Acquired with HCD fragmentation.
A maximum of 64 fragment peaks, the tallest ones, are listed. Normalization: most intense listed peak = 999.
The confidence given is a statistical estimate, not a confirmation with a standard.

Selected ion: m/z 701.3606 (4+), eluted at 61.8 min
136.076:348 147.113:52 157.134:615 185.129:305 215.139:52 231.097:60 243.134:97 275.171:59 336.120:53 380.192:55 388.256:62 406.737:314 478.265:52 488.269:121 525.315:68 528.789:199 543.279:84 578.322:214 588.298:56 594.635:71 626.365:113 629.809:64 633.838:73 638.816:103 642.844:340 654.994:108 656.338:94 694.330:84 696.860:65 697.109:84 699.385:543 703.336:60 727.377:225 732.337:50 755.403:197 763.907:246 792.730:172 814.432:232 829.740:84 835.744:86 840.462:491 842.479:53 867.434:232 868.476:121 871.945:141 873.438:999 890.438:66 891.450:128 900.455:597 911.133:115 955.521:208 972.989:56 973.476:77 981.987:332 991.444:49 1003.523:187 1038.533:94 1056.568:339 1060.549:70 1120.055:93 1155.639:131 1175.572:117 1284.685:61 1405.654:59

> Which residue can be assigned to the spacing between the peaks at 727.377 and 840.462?
Gap of 113.085 observed, consistent with residue mass 113.084 for leucine or isoleucine (L/I).

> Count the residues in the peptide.
Length: 24 residues.

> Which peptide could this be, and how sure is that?
ALLEHYLYGDTELEVTSLETHLQK - 99%

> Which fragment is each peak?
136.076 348 immonium Y
147.113 52 y1
157.134 615 a2
185.129 305 b2
215.139 52 internal-LE-CO
231.097 60 internal-TE
243.134 97 internal-LE
275.171 59 y2
336.120 53 internal-YGD
380.192 55 internal-LEH
388.256 62 y3
406.737 314 unassigned
478.265 52 y8^2+
488.269 121 unassigned
525.315 68 y4
528.789 199 y9^2+
543.279 84 unassigned
578.322 214 y10^2+
588.298 56 unassigned
594.635 71 unassigned
626.365 113 y5
629.809 64 b11-H2O^2+
633.838 73 y11-H2O^2+
638.816 103 b11^2+
642.844 340 y11^2+
654.994 108 y17^3+
656.338 94 unassigned
694.330 84 b12-H2O^2+
696.860 65 precursor-H2O^4+
697.109 84 precursor-NH3^4+
699.385 543 y12^2+
703.336 60 b12^2+
727.377 225 b6
732.337 50 unassigned
755.403 197 y6
763.907 246 y13^2+
792.730 172 y20^3+
814.432 232 y14^2+
829.740 84 unassigned
835.744 86 y21^3+
840.462 491 b7
842.479 53 unassigned
867.434 232 unassigned
868.476 121 unassigned
871.945 141 y15^2+
873.438 999 y22^3+
890.438 66 unassigned
891.450 128 y16-H2O^2+
900.455 597 y16^2+
911.133 115 y23^3+
955.521 208 y8
972.989 56 y17-H2O^2+
973.476 77 y17-NH3^2+
981.987 332 y17^2+
991.444 49 unassigned
1003.523 187 b8
1038.533 94 y18^2+
1056.568 339 y9
1060.549 70 b9
1120.055 93 y19^2+
1155.639 131 y10
1175.572 117 b10
1284.685 61 y11
1405.654 59 b12

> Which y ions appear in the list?
y1, y2, y3, y4, y5, y6, y8, y9, y10, y11, y12, y13, y14, y15, y16, y17, y18, y19, y20, y21, y22 and y23.